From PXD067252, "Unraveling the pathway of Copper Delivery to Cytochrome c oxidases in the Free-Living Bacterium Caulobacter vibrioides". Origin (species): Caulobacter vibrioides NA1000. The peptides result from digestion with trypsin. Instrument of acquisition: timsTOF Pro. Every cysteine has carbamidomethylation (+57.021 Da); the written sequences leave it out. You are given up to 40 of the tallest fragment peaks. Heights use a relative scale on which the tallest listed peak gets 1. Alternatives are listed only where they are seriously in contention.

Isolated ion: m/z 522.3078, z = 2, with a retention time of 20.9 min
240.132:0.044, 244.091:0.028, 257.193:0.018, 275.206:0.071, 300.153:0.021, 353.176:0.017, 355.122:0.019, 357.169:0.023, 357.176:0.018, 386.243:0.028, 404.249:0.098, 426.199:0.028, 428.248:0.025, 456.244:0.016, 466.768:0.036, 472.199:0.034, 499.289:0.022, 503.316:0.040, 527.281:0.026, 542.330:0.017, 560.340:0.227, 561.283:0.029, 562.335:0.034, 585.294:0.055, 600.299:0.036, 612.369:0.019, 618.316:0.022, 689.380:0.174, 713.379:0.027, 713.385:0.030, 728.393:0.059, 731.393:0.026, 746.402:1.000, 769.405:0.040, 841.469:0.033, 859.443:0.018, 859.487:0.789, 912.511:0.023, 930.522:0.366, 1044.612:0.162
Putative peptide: LALGEGVEKK, 0.99
Chemical formula: C46H82N12O15; Monoisotopic mass: 1042.6023 Da; Error: -1.2 ppm; Share of listed intensity explained: 80%; Protein: Elongation factor Ts (tsf, B8GWS2); Taxon: Caulobacter vibrioides; Precursor neutral mass: 1042.601 Da
Ion assignments:
  244.091 internal-GEG
  275.206 y2
  300.153 internal-LGE
  357.176 internal-LGEG
  386.243 y3-H2O
  404.249 y3
  503.316 y4
  542.330 y5-H2O
  560.340 y5
  689.380 y6
  728.393 y7-H2O
  746.402 y7
  769.405 b8
  841.469 y8-H2O
  859.487 y8
  912.511 y9-H2O
  930.522 y9